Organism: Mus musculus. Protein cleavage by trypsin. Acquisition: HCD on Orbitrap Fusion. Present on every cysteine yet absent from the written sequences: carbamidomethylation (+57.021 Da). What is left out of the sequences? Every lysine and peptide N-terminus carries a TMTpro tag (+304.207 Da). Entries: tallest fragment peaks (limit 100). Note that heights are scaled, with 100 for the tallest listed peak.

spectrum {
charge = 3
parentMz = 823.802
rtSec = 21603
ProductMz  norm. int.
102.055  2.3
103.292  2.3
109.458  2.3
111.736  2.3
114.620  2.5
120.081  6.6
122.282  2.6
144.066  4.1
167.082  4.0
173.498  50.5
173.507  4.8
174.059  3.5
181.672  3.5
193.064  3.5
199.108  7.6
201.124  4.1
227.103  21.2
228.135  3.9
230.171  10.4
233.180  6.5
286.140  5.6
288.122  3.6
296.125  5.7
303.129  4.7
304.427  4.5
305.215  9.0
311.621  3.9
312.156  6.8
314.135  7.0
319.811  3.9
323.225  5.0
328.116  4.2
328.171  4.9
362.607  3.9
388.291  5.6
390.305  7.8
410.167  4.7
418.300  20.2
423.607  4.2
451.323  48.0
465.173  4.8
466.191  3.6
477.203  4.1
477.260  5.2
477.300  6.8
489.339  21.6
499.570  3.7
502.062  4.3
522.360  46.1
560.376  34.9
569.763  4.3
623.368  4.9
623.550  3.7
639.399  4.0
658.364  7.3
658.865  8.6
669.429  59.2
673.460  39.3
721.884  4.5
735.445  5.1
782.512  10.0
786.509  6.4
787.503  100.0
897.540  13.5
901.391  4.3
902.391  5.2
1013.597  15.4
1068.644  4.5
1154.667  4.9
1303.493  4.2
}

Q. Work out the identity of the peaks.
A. immonium E = 102.055, immonium F = 120.081, internal PE-CO = 199.108, internal PE = 227.103, internal LN = 228.135, internal GLD = 286.140, internal PES-H2O = 296.125, internal SNT = 303.129, cleaved tag = 305.215, internal PES = 314.135, a1 = 390.305, b1 = 418.300, y1 = 451.323, b2 = 489.339, y2 = 522.360, b3 = 560.376, y3 = 669.429, b4 = 673.460, y4 = 782.512, b5 = 787.503, y5 = 897.540, b7 = 1013.597

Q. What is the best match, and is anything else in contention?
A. LAALNPESNTSGLDIFAK
ID confidence: very strong, 99%

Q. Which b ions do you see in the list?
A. b1, b2, b3, b4, b5 and b7.

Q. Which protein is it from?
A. Chloride intracellular channel protein 1 (Clic1, Q9Z1Q5), residues 96 to 113.

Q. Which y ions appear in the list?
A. y1, y2, y3, y4 and y5.

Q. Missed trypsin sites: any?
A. Zero missed sites.